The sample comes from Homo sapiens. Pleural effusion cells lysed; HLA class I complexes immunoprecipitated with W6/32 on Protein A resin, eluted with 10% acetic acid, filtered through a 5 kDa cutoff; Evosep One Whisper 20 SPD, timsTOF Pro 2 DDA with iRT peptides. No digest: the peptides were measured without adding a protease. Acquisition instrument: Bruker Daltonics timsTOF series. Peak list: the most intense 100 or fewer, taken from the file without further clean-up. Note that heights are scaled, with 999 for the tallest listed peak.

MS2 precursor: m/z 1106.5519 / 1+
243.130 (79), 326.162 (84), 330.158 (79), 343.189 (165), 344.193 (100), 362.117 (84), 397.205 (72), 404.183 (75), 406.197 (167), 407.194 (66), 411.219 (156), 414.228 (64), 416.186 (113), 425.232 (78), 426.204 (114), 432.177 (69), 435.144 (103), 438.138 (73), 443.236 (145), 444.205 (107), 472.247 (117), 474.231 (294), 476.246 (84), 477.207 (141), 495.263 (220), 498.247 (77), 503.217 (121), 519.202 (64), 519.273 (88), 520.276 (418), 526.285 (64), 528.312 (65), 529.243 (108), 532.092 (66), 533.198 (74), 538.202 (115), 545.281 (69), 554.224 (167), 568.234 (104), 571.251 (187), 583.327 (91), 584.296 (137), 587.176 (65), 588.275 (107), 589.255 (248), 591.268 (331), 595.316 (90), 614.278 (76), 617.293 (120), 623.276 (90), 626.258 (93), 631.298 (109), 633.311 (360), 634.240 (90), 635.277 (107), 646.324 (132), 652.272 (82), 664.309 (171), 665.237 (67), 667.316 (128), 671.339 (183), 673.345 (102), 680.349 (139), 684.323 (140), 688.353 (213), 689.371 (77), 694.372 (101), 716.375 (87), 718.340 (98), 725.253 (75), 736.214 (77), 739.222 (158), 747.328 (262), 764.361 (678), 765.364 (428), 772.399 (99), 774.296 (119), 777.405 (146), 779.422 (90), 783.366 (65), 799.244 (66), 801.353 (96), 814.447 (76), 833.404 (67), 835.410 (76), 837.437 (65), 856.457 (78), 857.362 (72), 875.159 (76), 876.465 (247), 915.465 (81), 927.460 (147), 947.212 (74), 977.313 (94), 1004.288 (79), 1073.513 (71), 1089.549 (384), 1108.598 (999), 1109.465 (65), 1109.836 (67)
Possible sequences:
1. YEILNMPNL - near certain
Elemental formula: C50H79N11O15S
Error: -2.9 ppm
Backbone bonds with an ion: 5 of 8
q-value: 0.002
From protein: Immunoglobulin G-binding protein A (spa, P38507)
Organism: Staphylococcus aureus
Order taken from the database: Y1-E2, P7-L9
Fragment ions: y3 at 343.19 | b3 at 406.20 | b3 M+1 at 407.19 | int(ILNM) at 472.25 | y4 at 474.23 | b4 at 519.27 | y5-17 at 571.25 | y5 at 588.28 | b5 at 633.31 | y6-17 at 684.32 | b6-17 at 747.33 | b6 at 764.36 | b6 M+1 at 765.36 | y7 at 814.45 | parent-17 at 1089.55